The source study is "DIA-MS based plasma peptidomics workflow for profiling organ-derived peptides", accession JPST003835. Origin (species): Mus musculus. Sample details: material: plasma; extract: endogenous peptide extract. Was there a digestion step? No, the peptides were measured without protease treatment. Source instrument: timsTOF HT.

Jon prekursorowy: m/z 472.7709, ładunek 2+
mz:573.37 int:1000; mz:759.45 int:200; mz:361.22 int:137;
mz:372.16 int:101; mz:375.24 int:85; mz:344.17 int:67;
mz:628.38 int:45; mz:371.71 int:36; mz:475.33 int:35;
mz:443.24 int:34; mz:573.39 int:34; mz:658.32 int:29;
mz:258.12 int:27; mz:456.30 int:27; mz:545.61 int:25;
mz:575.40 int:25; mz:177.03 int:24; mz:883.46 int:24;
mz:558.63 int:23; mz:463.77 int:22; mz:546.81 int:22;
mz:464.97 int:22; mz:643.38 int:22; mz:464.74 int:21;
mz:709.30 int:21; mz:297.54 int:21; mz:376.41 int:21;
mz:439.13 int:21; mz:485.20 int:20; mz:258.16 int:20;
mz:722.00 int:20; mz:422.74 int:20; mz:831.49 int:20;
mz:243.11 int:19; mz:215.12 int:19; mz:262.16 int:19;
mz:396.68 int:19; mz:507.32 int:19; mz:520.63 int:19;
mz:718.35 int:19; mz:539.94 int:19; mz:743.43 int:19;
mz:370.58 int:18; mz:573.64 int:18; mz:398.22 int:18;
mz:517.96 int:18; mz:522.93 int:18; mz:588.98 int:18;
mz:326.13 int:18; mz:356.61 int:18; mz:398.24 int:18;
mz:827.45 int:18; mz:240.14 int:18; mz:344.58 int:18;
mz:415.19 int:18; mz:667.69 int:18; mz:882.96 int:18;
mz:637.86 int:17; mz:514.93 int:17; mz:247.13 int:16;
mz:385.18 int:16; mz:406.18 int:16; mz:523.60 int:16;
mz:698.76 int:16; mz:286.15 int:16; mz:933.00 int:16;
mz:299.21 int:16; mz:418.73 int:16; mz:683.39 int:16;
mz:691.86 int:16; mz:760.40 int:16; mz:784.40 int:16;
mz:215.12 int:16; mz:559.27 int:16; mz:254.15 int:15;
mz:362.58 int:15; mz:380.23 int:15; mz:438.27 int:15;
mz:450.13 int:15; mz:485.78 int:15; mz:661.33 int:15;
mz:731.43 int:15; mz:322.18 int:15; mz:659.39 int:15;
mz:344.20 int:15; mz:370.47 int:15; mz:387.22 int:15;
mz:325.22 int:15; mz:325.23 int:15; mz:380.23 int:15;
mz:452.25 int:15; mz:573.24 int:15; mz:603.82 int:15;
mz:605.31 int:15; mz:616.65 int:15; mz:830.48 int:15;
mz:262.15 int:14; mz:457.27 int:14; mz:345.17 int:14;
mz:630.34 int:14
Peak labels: 258.12 -> internal AW, 286.15 -> internal WV, 344.17 -> a4+, 344.20 -> y3-NH3+, 361.22 -> y3+, 371.71 -> y6-NH3++, 372.16 -> b4+, 380.23 -> y6++, 456.30 -> y4-H2O+, 457.27 -> y4-NH3+, 463.77 -> p-H2O++, 573.37 -> y5+, 759.45 -> y6+, 827.45 -> b8+, 830.48 -> y7+
Peptide call: GGAWVISRV
Chance of being right: 99%
Chemical formula: C43H69N13O11
Theoretical neutral mass: 943.5240 Da
Bonds covered: 5 of 8
Taxon: Mus musculus
Observed mass: 943.527 Da
Order taken from the database: V5-I6, S7-R8